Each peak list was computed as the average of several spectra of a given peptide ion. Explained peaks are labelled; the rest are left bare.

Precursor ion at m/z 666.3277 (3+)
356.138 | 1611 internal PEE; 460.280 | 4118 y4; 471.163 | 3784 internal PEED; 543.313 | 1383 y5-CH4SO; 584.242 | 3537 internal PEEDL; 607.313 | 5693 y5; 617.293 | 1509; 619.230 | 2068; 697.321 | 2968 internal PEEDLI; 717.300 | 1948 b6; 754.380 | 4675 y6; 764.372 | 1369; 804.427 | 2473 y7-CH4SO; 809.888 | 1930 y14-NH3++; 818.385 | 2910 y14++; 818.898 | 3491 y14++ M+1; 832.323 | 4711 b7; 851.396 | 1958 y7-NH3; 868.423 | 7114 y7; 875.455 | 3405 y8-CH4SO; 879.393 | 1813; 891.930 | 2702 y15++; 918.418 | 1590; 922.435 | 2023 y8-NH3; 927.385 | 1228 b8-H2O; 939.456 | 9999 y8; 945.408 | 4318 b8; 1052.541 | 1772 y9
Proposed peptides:
1. VDFPEEDLIANFM[Oxidation]SVVR | 99%
Mods: oxidation on M13
Molecular formula: C89H137N21O29S
Theoretical neutral mass: 1995.9612 Da
Stretches of unproven order: V1-D2, P4-E6, S14-R17

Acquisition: The analysed material came from Zea mays. Fragmentation = CID.